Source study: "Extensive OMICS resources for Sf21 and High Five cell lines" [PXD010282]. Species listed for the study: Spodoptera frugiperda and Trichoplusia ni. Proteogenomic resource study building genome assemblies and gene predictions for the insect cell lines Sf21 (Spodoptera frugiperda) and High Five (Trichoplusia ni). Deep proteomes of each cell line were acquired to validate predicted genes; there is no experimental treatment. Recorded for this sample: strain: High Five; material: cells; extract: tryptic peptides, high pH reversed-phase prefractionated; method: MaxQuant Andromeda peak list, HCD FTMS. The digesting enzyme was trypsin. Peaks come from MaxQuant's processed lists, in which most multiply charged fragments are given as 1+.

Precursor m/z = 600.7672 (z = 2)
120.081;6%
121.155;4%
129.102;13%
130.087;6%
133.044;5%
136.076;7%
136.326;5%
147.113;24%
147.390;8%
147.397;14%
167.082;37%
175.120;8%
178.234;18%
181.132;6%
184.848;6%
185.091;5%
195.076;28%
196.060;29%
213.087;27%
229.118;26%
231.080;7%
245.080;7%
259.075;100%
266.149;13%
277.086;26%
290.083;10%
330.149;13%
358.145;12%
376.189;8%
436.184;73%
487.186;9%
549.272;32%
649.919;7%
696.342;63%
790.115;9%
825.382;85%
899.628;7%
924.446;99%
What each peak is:
mz,ion
147.11,y1
436.18,y3
549.27,y4
696.34,y5
825.38,y6
924.45,y7
277.09,b2
129.10,y1-H2O
130.09,y1-NH3
213.09,b2-CH4SO
259.08,b2-H2O
358.15,b3-H2O
487.19,b4-H2O
229.12,int VE
290.08,int C[+57.0215]E
376.19,int VEF
120.08,F immonium
133.04,C(cam) immonium
Sequences that fit:
- EM[+15.9949]VEFLC[+57.0215]EK 99%
Modifications: oxidation on M2 and carbamidomethylation on C7
Chemical formula: C51H81N11O18S2
Calculated monoisotopic mass: 1199.5202 Da
Precursor error: -0.3 ppm
Bonds covered: 6 of 8
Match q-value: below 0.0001
Order not fixed by the main ion series: E1-M2, C7-E8